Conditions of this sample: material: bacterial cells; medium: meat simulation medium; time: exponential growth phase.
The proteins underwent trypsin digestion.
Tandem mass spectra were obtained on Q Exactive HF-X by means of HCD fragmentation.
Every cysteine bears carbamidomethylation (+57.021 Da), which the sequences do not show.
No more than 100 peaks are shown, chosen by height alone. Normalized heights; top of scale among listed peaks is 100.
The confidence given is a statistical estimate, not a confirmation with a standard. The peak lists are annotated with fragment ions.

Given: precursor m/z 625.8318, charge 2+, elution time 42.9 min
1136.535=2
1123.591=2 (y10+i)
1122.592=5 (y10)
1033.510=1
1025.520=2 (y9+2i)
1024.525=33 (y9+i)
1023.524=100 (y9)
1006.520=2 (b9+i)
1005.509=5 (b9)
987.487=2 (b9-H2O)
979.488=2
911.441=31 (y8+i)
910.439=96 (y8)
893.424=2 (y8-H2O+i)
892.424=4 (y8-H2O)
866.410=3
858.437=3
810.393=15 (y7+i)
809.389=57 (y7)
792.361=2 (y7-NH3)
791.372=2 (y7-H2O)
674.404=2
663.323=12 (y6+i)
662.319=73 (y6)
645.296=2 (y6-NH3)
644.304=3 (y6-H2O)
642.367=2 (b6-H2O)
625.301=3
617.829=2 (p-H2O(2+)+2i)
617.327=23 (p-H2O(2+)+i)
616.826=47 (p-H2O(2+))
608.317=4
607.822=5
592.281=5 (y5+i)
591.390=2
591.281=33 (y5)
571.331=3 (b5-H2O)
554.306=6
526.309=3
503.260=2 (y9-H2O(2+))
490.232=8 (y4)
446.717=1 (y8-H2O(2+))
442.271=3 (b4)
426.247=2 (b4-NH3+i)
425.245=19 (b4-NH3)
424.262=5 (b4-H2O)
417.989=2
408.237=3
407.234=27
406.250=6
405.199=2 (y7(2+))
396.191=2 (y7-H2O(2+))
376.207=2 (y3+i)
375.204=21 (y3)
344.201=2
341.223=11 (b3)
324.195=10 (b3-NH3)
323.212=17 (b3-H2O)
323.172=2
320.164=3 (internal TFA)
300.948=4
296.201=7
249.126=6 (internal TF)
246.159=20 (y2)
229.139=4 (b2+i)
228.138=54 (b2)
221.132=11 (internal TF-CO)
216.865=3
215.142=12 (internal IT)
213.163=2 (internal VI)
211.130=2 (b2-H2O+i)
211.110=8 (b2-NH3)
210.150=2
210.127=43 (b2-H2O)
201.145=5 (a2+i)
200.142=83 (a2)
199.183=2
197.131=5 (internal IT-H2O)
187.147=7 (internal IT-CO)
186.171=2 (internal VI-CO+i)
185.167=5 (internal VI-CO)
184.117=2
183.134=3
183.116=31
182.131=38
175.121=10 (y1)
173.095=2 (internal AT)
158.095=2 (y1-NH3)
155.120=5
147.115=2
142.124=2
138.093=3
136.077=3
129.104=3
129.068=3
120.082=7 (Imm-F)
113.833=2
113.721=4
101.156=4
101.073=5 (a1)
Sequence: QVITFATDEAR (prob. 0.99)
Chemical formula: C54H87N15O19
Monoisotopic mass: 1249.6303 Da
Mass error: +15.0 ppm
Share of listed intensity explained: 83%
Backbone bonds with an ion: 10 of 10
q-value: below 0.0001
Residues the ladder does not order: none